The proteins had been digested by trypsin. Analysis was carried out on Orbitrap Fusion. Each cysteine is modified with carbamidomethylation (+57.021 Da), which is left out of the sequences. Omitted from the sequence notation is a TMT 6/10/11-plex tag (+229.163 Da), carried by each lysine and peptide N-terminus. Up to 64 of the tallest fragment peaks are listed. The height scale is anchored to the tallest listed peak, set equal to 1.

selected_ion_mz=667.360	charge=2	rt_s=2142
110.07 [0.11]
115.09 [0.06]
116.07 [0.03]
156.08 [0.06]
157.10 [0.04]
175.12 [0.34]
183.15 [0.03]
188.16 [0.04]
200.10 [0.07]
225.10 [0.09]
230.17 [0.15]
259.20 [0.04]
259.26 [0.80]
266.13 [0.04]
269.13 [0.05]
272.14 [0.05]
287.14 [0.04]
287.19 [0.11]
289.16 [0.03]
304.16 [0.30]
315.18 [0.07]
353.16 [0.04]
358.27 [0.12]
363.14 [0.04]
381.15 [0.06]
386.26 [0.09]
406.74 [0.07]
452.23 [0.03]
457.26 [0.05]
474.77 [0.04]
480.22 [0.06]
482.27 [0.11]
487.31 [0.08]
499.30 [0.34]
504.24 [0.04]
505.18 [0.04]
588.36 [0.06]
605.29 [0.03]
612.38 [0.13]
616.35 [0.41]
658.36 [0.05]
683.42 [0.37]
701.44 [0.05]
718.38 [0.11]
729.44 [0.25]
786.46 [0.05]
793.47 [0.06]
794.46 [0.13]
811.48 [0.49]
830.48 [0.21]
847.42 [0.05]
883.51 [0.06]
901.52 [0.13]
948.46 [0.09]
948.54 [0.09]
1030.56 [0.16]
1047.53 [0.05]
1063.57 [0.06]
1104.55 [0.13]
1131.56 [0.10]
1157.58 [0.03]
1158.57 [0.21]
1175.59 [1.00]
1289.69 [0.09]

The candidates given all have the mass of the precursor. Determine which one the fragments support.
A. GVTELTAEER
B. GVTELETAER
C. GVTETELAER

Candidate A. In terms of matched b and y ions, the counts are 16 for A, 13 for B and 11 for C.

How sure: 99%
Marked peaks: y1 = 175.12; y2 = 304.16; y4 = 504.24; y5 = 605.29; y6 = 718.38; y7 = 847.42; y8 = 948.46; y9 = 1047.53; b1 = 287.19; b2 = 386.26; b3 = 487.31; b4 = 616.35; b5 = 729.44; b6 = 830.48; b7 = 901.52; b8 = 1030.56; y2-NH3 = 287.14; b7-H2O = 883.51; a1 = 259.20; a2 = 358.27; a4 = 588.36; a5 = 701.44; prec-H2O(2+) = 658.36; whole tag = 230.17